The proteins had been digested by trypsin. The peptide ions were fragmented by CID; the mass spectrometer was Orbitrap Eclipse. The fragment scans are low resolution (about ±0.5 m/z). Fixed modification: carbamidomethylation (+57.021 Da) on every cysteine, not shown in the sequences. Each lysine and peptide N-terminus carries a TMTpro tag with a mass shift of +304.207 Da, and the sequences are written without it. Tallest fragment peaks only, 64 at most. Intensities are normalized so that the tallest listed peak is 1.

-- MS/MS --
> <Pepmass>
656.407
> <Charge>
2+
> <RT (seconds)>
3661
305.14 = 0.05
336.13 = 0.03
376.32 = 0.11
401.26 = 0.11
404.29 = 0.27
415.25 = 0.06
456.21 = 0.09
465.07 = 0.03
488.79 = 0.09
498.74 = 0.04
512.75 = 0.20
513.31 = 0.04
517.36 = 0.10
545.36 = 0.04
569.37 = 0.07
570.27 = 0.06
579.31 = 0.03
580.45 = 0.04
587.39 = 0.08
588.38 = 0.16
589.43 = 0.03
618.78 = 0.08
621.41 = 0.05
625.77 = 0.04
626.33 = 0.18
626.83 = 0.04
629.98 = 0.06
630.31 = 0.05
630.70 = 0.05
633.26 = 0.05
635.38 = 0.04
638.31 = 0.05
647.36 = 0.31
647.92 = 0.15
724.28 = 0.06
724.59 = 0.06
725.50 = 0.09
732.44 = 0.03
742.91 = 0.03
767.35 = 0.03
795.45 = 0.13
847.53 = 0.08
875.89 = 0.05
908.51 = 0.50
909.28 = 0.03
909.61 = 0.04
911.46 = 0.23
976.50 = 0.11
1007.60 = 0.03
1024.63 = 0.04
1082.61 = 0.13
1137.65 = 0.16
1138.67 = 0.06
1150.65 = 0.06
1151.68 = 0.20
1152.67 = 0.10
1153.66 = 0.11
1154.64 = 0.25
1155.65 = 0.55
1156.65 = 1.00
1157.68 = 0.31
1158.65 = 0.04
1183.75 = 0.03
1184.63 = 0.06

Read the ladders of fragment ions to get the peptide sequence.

The precursor appears at m/z 656.407 with charge 2+; its neutral mass is 1310.799 Da.

y series (read from the C-terminus; start 19.018, water plus a proton):
y? 401.26: +382.24 = residues left unassigned
y? 587.39: +186.13 = a gap that fits W, or A + D, or E + G, or S + V (order open)
y? 795.45: +208.06 = a gap that fits A + H (order open)
y? 908.51: +113.06 = L/I
Final y -> MH+: 403.30 = V with the terminal +304.21

b-ion series, N-terminus onward, starting at 1.007 (a proton):
b1 404.29: +403.28 = V with the terminal +304.21
b2 517.36: +113.07 = L/I
b3 588.38: +71.02 = A
b4 725.50: +137.12 = H
b? 911.46: +185.96 = a gap that fits W, or A + D, or E + G, or S + V (order open)
b? 1024.63: +113.17 = L/I
b? 1137.65: +113.02 = L/I
From the last b ion up to MH+ less water: 156.15 = R

Together the steps give VLAH{185.96}LLR, with each open stretch written as its mass. Leu and Ile weigh the same, so both are written L.

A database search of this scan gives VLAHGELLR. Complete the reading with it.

The gap of 185.96 is GE, calculated 186.064.
Its calculated mass is 1310.800 Da, and the precursor gives 1310.799.

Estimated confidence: 0.99
Assignments:
m/z 908.51: y8
m/z 647.36: p-H2O++
m/z 404.29: b1
m/z 911.46: b6
m/z 512.75: b7++
m/z 588.38: b3
m/z 1137.65: b8
m/z 795.45: y7
m/z 376.32: a1
m/z 401.26: y3
m/z 517.36: b2
m/z 725.50: b4
m/z 456.21: b6++
m/z 587.39: y5
m/z 1138.67: b8 isotope
m/z 1024.63: b7
m/z 513.31: y4-NH3
m/z 589.43: b3 isotope